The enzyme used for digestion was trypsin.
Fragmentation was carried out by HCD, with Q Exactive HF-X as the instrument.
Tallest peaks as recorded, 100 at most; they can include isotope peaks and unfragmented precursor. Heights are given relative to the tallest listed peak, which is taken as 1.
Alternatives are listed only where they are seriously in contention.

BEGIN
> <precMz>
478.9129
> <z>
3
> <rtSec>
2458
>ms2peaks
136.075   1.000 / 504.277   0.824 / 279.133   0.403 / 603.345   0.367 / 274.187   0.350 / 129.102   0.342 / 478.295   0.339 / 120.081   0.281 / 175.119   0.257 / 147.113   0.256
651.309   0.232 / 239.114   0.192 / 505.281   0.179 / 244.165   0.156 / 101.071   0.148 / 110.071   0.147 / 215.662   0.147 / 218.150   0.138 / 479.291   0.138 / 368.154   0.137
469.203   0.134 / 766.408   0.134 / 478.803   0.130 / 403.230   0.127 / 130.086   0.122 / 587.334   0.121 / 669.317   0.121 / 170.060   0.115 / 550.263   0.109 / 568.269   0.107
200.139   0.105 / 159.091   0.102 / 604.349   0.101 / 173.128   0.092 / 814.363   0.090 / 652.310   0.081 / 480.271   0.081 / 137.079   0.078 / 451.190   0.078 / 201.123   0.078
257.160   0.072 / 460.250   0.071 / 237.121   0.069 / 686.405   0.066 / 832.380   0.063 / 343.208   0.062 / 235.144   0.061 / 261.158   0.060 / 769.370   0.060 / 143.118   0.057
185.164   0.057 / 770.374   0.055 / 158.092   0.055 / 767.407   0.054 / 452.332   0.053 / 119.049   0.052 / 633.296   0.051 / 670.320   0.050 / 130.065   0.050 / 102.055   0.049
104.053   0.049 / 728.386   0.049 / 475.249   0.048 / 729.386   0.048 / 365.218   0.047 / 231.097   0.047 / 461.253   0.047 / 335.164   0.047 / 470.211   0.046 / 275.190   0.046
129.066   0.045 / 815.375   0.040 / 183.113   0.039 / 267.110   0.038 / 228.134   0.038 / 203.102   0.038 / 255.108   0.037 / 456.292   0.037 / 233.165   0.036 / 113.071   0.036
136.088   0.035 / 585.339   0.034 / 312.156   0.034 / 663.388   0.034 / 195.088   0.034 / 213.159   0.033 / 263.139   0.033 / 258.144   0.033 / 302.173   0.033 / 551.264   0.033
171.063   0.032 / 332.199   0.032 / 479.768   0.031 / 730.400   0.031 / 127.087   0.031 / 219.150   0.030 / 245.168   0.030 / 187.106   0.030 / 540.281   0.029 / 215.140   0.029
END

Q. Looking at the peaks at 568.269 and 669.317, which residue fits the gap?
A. They sit 101.048 apart, and that matches threonine (T) (residue mass 101.048).

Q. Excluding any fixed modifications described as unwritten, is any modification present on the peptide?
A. No, nothing to report.

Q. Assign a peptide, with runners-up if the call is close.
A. THETVTYVTEVR
Estimated probability: 0.99
Other possibilities: nothing close

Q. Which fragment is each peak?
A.
* 175.12 = y1
* 274.19 = y2
* 403.23 = y3
* 504.28 = y4
* 603.35 = y5
* 302.17 = y5^2
* 766.41 = y6
* 239.11 = b2
* 368.15 = b3
* 469.20 = b4
* 568.27 = b5
* 669.32 = b6
* 335.16 = b6^2
* 832.38 = b7
* 158.09 = y1-NH3
* 257.16 = y2-NH3
* 585.34 = y5-H2O
* 475.25 = y8-NH3^2
* 451.19 = b4-H2O
* 550.26 = b5-H2O
* 651.31 = b6-H2O
* 814.36 = b7-H2O
* 540.28 = a5
* 173.13 = int TV-CO
* 183.11 = int TV-H2O
* 201.12 = int TV
* 203.10 = int ET-CO
* 231.10 = int ET
* 235.14 = int YV-CO
* 263.14 = int YV
* 267.11 = int HE
* 102.06 = E immonium
* 110.07 = H immonium
* 136.08 = Y immonium
* 137.08 = Y immonium 13C
* 275.19 = y2 13C
* 470.21 = b4 13C
* 505.28 = y4 13C
* 551.26 = b5-H2O 13C
* 604.35 = y5 13C
* 652.31 = b6-H2O 13C
* 670.32 = b6 13C
* 767.41 = y6 13C

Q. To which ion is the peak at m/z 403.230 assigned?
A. The peak at m/z 403.230 is assigned to y3, which represents the last 3 residues (EVR), charge 1+.

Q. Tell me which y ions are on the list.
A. y1, y2, y3, y4, y5 and y6.

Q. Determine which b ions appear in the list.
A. b2, b3, b4, b5, b6 and b7.